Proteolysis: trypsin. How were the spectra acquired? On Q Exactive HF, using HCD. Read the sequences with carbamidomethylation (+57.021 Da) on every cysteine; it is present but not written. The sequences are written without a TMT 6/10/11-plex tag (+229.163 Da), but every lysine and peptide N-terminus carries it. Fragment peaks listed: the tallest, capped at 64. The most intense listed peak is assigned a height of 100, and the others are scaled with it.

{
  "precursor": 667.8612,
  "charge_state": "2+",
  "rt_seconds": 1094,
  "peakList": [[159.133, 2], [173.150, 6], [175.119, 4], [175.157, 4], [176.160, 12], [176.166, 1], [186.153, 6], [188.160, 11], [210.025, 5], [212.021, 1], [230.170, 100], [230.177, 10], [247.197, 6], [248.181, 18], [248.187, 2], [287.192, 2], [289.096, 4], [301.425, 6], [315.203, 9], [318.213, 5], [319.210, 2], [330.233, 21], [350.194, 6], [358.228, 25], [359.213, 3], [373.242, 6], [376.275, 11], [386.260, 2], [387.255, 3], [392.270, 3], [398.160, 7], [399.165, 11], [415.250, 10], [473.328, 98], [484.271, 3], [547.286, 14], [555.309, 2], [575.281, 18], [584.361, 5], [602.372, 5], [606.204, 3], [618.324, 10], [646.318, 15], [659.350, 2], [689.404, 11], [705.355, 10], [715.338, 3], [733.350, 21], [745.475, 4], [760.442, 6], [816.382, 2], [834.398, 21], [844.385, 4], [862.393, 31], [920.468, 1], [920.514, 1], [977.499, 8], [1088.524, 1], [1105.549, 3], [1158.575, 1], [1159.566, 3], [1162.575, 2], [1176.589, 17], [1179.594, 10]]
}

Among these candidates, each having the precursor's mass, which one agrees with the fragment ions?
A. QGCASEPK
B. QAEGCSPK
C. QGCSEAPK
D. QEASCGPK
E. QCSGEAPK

A
How many b and y ions does each candidate match? 13 for A, 5 for B, 9 for C, 5 for D and 5 for E.

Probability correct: 99%
Interpreted peaks: y1 = 376.28 | y2 = 473.33 | y3 = 602.37 | y4 = 689.40 | y5 = 760.44 | y6 = 920.47 | y7 = 977.50 | b1 = 358.23 | b2 = 415.25 | b3 = 575.28 | b4 = 646.32 | b5 = 733.35 | b6 = 862.39 | y3-18 = 584.36 | b5-18 = 715.34 | b6-18 = 844.39 | a1 = 330.23 | a2 = 387.26 | a3 = 547.29 | a4 = 618.32 | a5 = 705.36 | a6 = 834.40 | parent-17^2 = 659.35 | internal GCA = 289.10 | cleaved tag = 230.17